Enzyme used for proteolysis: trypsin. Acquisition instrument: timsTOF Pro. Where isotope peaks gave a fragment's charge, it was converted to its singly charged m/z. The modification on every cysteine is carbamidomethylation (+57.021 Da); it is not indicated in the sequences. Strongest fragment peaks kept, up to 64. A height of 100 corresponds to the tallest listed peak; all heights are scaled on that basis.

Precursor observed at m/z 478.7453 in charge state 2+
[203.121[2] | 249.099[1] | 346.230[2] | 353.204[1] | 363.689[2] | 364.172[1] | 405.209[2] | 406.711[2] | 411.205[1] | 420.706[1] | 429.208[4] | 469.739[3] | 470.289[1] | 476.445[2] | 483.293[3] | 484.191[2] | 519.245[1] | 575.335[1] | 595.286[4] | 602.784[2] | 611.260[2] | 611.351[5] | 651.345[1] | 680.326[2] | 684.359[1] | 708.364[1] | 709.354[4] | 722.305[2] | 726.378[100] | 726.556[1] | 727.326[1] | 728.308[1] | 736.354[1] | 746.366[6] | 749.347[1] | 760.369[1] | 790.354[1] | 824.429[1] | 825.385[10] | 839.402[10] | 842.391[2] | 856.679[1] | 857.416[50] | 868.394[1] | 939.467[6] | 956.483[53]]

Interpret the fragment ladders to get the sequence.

A neutral mass of 955.476 Da follows from the precursor at m/z 478.7453 with charge 2+.

Series: y; read from: C-terminus; start: water plus a proton (19.018):
y ion 346.230: +327.212 = a stretch that the mass alone does not identify
y ion 483.293: +137.063 = H
y ion 611.351: +128.058 = Q
y ion 726.378: +115.027 = D
y ion 857.416: +131.038 = M
Remaining mass between the last y ion and MH+: 99.07 = V

b ions in order from the N-terminus, measured from a proton (1.007):
b ion 611.260: +610.253 = a stretch that the mass alone does not identify
b ion 825.385: +214.125 = a gap (could be L/I + T, in either order)
(MH+ - H2O) less the final b ion: 113.09 = L/I

Sequence with mass gaps: VMDQH{214.125}L. Any L could be I.

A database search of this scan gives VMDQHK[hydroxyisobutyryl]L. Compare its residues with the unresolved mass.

214.125: K[hydroxyisobutyryl], 214.132 by calculation
Total: 955.480 Da calculated, 955.476 Da from the precursor.

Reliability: 0.90
Peak labels: 726.378 = y5 | 956.483 = p | 857.416 = y6 | 825.385 = b6 | 839.402 = y6-H2O | 611.351 = y4 | 709.354 = y5-NH3 | 429.208 = y6++ | 469.739 = p-H2O++ | 483.293 = y3 | 346.230 = y2 | 203.121 = a2 | 611.260 = b5 | 363.689 = y5++ | 708.364 = y5-H2O | 420.706 = y6-NH3++